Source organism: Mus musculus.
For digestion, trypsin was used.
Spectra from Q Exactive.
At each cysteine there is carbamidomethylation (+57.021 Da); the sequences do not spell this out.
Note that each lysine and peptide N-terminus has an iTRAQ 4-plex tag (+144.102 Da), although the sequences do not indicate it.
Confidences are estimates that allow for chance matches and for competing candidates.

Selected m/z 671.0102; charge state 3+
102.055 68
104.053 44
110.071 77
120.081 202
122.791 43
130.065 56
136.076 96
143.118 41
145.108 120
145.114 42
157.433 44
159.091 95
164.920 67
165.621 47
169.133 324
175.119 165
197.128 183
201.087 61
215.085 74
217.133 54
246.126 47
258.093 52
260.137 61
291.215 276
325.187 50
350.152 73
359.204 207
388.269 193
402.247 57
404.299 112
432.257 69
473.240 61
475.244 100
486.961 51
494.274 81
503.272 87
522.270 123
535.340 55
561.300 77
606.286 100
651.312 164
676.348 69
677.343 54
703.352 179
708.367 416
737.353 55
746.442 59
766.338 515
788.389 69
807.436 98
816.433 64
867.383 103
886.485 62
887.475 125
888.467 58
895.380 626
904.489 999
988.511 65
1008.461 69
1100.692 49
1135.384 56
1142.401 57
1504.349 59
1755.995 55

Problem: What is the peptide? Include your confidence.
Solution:
#1 DVYEDELVPVFETVGR (0.99)

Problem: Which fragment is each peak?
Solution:
mz,ion
102.055,Imm-E
120.081,Imm-F
136.076,Imm-Y
145.108,tag ion
169.133,internal VP-CO
175.119,y1
197.128,internal VP
260.137,b1
359.204,b2
432.257,y4
473.240,internal PVFE
494.274,a3
522.270,b3
561.300,y5
651.312,b4
708.367,y6
766.338,b5
807.436,y7
867.383,a6
886.485,y8-H2O
895.380,b6
904.489,y8
1008.461,b7